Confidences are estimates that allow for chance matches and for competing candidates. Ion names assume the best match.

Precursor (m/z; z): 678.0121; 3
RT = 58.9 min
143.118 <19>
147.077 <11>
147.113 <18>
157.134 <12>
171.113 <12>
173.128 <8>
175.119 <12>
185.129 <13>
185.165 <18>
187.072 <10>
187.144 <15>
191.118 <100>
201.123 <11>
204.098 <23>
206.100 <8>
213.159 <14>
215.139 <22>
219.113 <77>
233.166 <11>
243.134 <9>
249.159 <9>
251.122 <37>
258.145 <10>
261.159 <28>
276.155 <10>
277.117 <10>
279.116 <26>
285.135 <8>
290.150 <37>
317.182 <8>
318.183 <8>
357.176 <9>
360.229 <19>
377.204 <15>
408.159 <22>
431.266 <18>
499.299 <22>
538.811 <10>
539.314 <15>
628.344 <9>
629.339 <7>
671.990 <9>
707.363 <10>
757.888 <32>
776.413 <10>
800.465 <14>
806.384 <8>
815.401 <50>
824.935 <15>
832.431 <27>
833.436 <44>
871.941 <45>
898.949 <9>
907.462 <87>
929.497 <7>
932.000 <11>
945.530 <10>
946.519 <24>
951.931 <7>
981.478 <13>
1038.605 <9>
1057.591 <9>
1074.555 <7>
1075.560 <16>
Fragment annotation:
- y(1) +K, 147.113
- y(2) +E, 276.155
- y(3) +T, 377.204
- y(8), 981.478
- y(11) 2+ +YLR, 707.363
- y(12) 2+ +T, 757.888
- y(13) 2+ +D, 815.401
- y(14) 2+ +L, 871.941
- y(15) 2+ +A, 907.462
- b(2) +AF, 219.113
- b(3) +A, 290.150
- y(2)-H2O, 258.145
- y(15)-NH3 2+, 898.949
- a(2), 191.118
- internal AL-CO, 157.134
- internal AL, 185.129
Best hit: AFALDTYLRPAC(+57.02)LYTEK
Reliability: firm
Runners-up: none found
Molecular formula: C93H142N22O27S
Theoretical neutral mass: 2031.0135 Da
Error: +0.5 ppm
Matched intensity: 44%
Protein: Serine protease snake-like (PSYICH_LOCUS2599, A0A9P0CD42)
Observed mass: 2031.014 Da
Order not fixed by the main ion series: A1-F2, Y7-R9, P10-Y14

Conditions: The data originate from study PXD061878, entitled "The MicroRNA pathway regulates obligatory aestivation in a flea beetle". Taxonomy: Psylliodes chrysocephalus. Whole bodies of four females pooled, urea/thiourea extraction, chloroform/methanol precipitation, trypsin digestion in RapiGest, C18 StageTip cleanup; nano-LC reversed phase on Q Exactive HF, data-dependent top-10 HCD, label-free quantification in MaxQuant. Recorded for this sample: material: whole body, adult females (pool of 4). Enzyme used for proteolysis: trypsin. Fragmentation = HCD.